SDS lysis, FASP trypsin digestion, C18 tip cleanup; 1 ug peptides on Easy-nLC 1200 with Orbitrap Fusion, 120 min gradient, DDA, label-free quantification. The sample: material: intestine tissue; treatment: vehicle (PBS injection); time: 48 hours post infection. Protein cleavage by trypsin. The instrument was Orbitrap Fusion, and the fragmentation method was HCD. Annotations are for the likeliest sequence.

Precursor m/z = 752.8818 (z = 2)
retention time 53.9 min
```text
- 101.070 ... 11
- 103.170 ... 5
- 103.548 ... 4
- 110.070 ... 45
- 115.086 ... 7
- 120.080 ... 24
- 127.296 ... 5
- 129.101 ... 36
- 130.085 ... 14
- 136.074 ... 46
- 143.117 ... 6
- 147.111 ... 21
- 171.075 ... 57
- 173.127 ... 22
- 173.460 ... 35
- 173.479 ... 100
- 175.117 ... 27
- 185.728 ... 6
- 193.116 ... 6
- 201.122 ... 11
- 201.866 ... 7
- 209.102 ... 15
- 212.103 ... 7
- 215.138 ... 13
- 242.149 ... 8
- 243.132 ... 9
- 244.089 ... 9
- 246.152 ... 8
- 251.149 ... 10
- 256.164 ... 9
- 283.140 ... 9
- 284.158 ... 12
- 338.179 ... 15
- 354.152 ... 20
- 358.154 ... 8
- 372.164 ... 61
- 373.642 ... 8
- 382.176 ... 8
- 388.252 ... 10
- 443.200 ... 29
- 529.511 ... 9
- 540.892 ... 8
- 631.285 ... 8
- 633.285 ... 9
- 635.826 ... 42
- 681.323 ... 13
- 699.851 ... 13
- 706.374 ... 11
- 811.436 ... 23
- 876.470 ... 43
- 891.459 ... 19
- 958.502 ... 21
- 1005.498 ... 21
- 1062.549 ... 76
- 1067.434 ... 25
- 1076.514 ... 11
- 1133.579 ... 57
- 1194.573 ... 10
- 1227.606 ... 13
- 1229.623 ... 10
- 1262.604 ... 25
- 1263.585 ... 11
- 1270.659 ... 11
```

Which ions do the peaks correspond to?
  175.117 y1 +R
  246.152 y2 +A
  876.470 y8
  1062.549 y9 +W
  1133.579 y10 +A
  635.826 y11²⁺ +H
  372.164 b3 +AYH
  443.200 b4 +A
  354.152 b3-H2O
  110.070 imm(H)
  136.074 imm(Y)

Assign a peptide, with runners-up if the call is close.
AYHAWSETSILAR
Match probability: 99%
Other possibilities: nothing close

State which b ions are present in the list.
b3 and b4.

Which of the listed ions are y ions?
y1, y2, y8, y9, y10 and y11.